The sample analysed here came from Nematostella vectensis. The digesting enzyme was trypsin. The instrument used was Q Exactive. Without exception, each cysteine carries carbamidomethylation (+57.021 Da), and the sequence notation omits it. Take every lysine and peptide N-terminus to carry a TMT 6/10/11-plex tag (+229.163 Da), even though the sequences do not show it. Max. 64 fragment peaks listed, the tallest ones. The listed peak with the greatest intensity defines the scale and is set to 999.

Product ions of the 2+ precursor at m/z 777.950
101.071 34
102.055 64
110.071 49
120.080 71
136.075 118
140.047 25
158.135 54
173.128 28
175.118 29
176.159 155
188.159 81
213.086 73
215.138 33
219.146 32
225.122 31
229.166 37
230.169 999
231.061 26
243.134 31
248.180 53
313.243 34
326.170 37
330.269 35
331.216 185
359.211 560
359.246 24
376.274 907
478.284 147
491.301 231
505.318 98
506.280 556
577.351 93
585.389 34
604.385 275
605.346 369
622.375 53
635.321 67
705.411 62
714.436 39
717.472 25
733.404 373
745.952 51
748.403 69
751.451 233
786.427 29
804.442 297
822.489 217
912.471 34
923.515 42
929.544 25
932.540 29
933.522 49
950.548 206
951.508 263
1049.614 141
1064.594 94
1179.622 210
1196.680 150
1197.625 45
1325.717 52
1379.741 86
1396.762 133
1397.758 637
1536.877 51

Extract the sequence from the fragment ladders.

The neutral mass calculated from the precursor m/z 777.950 and charge 2+ is 1553.885 Da.

The y ions, taken from the C-terminus, build up from water plus a proton (19.018):
y1 376.274: +357.256 = K(+229.16)
y2 491.301: +115.027 = D
y3 604.385: +113.084 = L/I
y4 751.451: +147.066 = F
y5 822.489: +71.038 = A
y6 950.548: +128.059 = Q
y7 1049.614: +99.066 = V
y8 1196.680: +147.066 = F
Remainder from the last y ion to MH+: 358.21 = E with the terminal +229.16

The b series is read from the N-terminus and starts from a proton (1.007):
b1 359.211: +358.204 = E with the terminal +229.16
b2 506.280: +147.069 = F
b3 605.346: +99.066 = V
b4 733.404: +128.058 = Q
b5 804.442: +71.038 = A
b6 951.508: +147.066 = F
b7 1064.594: +113.086 = L/I
b8 1179.622: +115.028 = D
Last b ion to whole peptide (MH+, less water): 357.26 = K(+229.16)

The matching peptide is EFVQAFLDK; 1553.886 Da is its calculated mass. The masses do not tell L from I, so that choice is not read from the ladders.

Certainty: very high
Annotation:
  101.071 imm Q
  102.055 imm E
  120.080 imm F
  230.169 cleaved tag
  331.216 a1
  359.211 b1
  359.246 y1-NH3
  376.274 y1
  478.284 a2
  491.301 y2
  506.280 b2
  577.351 a3
  604.385 y3
  605.346 b3
  705.411 a4
  733.404 b4
  751.451 y4
  786.427 b5-H2O
  804.442 b5
  822.489 y5
  923.515 a6
  932.540 y6-H2O
  933.522 y6-NH3
  950.548 y6
  951.508 b6
  1049.614 y7
  1064.594 b7
  1179.622 b8
  1196.680 y8